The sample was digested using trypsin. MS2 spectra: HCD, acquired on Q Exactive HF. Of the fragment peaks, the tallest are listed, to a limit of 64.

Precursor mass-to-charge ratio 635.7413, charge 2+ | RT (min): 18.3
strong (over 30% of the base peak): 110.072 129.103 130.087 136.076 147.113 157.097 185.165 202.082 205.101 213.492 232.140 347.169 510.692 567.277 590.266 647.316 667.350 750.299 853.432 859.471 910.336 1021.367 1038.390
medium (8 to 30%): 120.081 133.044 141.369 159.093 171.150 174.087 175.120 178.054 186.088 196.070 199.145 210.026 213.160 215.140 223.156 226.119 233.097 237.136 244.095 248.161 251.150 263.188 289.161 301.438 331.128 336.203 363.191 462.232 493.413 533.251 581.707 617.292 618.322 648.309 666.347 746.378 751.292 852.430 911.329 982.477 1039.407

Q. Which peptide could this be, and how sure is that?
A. TMQC[Carbamidomethyl]C[Carbamidomethyl]GWN[Deamidated]GR
Conf.: very high, 99%

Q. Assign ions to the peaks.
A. 175.120 is y1+, 232.140 is y2+, 347.169 is y3+, 533.251 is y4+, 590.266 is y5+, 750.299 is y6+, 910.336 is y7+, 1038.390 is y8+, 233.097 is b2+, 1021.367 is y8-NH3+, 205.101 is a2+, 133.044 is immonium C(cam), 159.093 is immonium W

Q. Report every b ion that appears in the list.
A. b2.

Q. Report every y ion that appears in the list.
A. y1, y2, y3, y4, y5, y6, y7 and y8.

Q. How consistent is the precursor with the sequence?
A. Against the calculated m/z of 635.7417, the error is -0.7 ppm.